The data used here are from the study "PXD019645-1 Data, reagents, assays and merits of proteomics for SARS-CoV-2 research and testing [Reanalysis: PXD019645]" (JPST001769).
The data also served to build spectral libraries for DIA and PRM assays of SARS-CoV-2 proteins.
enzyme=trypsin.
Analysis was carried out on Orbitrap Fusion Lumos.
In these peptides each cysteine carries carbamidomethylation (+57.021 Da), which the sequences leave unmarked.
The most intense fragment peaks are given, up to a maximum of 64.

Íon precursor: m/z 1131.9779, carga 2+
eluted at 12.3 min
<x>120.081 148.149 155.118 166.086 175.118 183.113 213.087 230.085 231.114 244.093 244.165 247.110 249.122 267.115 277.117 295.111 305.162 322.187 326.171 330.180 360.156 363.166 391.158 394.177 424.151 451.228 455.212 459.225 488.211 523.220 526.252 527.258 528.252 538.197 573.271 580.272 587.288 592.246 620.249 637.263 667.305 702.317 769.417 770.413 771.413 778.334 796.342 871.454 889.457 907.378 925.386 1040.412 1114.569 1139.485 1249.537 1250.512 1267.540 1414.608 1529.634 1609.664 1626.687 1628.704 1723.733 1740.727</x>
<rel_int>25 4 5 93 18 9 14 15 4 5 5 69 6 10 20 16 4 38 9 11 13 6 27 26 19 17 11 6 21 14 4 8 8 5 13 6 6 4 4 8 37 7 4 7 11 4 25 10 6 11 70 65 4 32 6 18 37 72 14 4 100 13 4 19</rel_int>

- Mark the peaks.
  175.118 = y1 +R | 322.187 = y2 +F | 451.228 = y3 +E | 580.272 = y4 +E | 667.305 = y5 +S | 796.342 = y6 +E | 925.386 = y7 +E | 1040.412 = y8 +D | 1139.485 = y9 +V | 1267.540 = y10 +Q | 1414.608 = y11 +F | 1529.634 = y12 +D | 1626.687 = y13 +P | 1740.727 = y14 +N | 247.110 = b2 +VM[Oxidation] | 394.177 = b3 +F | 523.220 = b4 +E | 637.263 = b5 +N | 305.162 = y2-NH3 | 778.334 = y6-H2O | 907.378 = y7-H2O | 1249.537 = y10-H2O | 1250.512 = y10-NH3 | 1609.664 = y13-NH3 | 183.113 = b2-CH4SO | 330.180 = b3-CH4SO | 459.225 = b4-CH4SO | 213.087 = internal PD | 244.093 = internal EN | 249.122 = internal FE-CO | 267.115 = internal M[Oxidation]F-CO | 277.117 = internal FE | 295.111 = internal M[Oxidation]F | 360.156 = internal PDF | 391.158 = internal FEN | 424.151 = internal M[Oxidation]FE | 488.211 = internal FENP | 538.197 = internal M[Oxidation]FEN | 120.081 = immonium F

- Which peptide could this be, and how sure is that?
  VM[Oxidation]FENPDFQVDEESEEFR (prob. 99%)